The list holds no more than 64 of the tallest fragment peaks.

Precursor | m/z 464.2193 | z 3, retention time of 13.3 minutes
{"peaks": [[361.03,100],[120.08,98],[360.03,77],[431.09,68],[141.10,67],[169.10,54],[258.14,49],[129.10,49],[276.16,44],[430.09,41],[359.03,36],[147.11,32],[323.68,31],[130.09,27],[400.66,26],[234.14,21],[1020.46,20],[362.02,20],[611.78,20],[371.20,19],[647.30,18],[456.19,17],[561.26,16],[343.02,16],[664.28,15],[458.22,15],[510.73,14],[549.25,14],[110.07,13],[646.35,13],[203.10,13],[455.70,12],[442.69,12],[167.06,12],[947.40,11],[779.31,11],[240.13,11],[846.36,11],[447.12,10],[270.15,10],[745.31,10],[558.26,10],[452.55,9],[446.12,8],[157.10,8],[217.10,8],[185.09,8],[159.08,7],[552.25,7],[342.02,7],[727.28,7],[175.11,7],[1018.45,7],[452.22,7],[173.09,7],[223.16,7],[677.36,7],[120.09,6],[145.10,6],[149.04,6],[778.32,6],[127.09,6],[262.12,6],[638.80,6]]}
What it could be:
- PATTGSDDVRDEK (0.99)
Modifications: none | Error: -0.8 ppm | Bond coverage: 7 of 12 | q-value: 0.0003 | Precursor neutral mass: 1389.636 Da
Peak assignments: y1 +K = 147.11; y2 +E = 276.16; y5 +VRD = 646.35; y5 2+ = 323.68; y9 = 1020.46; y9 2+ = 510.73; y10 2+ +T = 561.26; y11 2+ +T = 611.78; y12 2+ +A = 647.30; b2 +PA = 169.10; b3 +T = 270.15; y1-H2O = 129.10; y1-NH3 = 130.09; y2-H2O = 258.14; y10-H2O 2+ = 552.25; b8-H2O = 727.28; b11-H2O 2+ = 549.25; a2 = 141.10; prec-H2O 3+ = 458.22; int DVR = 371.20

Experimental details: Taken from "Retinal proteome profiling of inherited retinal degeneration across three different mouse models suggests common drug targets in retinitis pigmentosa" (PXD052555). The sample derives from Mus musculus. Experimental condition: material: retina; genotype: wild type; health: healthy; time: postnatal day 38; setting: dark rearing to postnatal day 28, then cyclic light rearing for 9 days; sex: male. The digestion used trypsin. Run on Q Exactive, fragmented with HCD.